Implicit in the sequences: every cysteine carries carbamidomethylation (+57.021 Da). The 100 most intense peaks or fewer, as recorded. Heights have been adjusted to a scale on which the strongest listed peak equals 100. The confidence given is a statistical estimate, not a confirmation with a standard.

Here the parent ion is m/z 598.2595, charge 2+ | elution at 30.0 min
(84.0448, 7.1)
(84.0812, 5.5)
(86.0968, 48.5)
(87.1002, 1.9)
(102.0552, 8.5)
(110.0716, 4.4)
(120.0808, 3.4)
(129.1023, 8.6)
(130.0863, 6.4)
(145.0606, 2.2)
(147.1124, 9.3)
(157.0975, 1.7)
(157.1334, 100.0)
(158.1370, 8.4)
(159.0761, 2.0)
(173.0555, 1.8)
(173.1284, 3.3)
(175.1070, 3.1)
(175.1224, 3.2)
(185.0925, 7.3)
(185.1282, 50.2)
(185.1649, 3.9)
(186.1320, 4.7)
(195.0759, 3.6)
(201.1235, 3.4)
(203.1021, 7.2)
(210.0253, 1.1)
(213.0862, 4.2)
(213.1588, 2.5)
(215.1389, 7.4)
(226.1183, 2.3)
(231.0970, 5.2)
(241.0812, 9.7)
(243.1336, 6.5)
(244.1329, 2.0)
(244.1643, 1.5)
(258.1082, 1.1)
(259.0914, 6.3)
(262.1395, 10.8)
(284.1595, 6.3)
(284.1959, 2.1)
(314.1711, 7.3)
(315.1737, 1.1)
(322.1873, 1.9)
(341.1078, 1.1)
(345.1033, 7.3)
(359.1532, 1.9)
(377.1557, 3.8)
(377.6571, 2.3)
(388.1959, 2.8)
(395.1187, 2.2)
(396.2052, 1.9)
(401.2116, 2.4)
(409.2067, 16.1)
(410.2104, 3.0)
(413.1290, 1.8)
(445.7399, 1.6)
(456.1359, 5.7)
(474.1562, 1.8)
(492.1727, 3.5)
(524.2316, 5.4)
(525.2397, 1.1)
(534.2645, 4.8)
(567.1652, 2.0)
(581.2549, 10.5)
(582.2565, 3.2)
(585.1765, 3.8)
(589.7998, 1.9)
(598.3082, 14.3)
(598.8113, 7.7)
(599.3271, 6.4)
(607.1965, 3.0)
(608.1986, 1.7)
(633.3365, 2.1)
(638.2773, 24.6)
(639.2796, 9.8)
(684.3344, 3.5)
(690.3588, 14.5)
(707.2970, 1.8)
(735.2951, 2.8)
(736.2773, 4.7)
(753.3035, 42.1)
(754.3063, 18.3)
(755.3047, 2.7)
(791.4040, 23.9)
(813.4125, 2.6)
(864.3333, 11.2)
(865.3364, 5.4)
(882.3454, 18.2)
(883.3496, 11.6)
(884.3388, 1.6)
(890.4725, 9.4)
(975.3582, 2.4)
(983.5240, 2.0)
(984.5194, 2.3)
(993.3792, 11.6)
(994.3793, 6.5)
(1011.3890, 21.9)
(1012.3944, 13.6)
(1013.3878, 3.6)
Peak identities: 147.11 [y1 +K]; 262.14 [y2 +D]; 409.21 [y3 +F]; 524.23 [y4 +D]; 581.25 [y5 +G]; 638.28 [y6 +G]; 753.30 [y7 +N(+0.98)]; 377.16 [y7++]; 882.35 [y8 +E]; 1011.39 [y9 +E]; 185.13 [b2 +AL]; 314.17 [b3 +E]; 129.10 [y1-H2O]; 130.09 [y1-NH3]; 735.30 [y7-H2O]; 736.28 [y7-NH3]; 864.33 [y8-H2O]; 993.38 [y9-H2O]; 157.13 [a2]; 145.06 [int(N(+0.98)G-CO)]; 173.06 [int(N(+0.98)G)]; 215.14 [int(LE-CO)]; 231.10 [int(EE-CO)]; 241.08 [int(EE-H2O)]; 243.13 [int(LE)]; 259.09 [int(EE)]; 345.10 [int(N(+0.98)GGD)]; 84.04 [imm(E-H2O)]; 84.08 [imm(K-NH3)]; 86.10 [imm(L/I)]; 102.06 [imm(E)]; 120.08 [imm(F)]; 87.10 [imm(L/I) iso1]; 158.14 [a2 iso1]; 186.13 [b2 iso1]; 315.17 [b3 iso1]; 377.66 [y7++ iso1]; 410.21 [y3 iso1]; 525.24 [y4 iso1]; 582.26 [y5 iso1]; 639.28 [y6 iso1]; 754.31 [y7 iso1]; 755.30 [y7 iso2]; 865.34 [y8-H2O iso1]; 883.35 [y8 iso1]; 994.38 [y9-H2O iso1]; 1012.39 [y9 iso1]
Interpretation: ALEEN(+0.98)GGDFDK, probability 99%
Mods: deamidation on N5
Calculated monoisotopic mass: 1194.5041 Da
Intensity explained: 73%
Bonds covered: 9 of 10
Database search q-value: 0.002
Observed mass: 1194.504 Da
Order not fixed by the main ion series: A1-L2

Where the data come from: This sample is of Amycolatopsis mediterranei S699 origin. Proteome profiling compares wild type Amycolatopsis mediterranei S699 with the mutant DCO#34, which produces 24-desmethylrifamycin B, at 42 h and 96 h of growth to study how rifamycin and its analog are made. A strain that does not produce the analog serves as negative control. The sample: material: cells. Peptides were generated by digestion with trypsin. The instrument in this experiment was Q Exactive.